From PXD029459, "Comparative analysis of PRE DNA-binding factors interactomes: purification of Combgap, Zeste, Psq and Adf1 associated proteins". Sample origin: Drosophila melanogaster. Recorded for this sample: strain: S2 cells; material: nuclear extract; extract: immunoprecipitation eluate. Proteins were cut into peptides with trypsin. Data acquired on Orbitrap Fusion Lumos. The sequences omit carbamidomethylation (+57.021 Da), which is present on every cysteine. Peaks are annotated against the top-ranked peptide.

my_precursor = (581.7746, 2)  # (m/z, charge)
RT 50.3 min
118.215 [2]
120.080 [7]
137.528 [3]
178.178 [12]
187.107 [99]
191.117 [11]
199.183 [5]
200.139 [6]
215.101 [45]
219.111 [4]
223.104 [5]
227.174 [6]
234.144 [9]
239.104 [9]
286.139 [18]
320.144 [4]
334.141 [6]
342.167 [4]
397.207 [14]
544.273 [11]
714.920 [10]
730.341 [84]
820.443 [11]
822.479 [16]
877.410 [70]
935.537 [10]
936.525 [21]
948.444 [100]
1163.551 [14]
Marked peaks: y8 = 948.444 | a2 = 187.107 | y6 = 730.341 | y7 = 877.410 | b2 = 215.101 | b3 = 286.139 | y3 = 397.207 | internal AF-CO = 191.117 | y4 = 544.273 | y2 = 234.144 | imm(F) = 120.080 | internal FGE = 334.141 | internal AF = 219.111
Possible sequences:
- DVAFGEFYSK (firm)
Molecular formula: C55H75N11O17; Theoretical neutral mass: 1161.5342 Da; Error: +0.3 ppm; Matched intensity: 78%; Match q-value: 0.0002; Observed mass: 1161.535 Da; Stretches of unproven order: D1-V2, G5-E6, S9-K10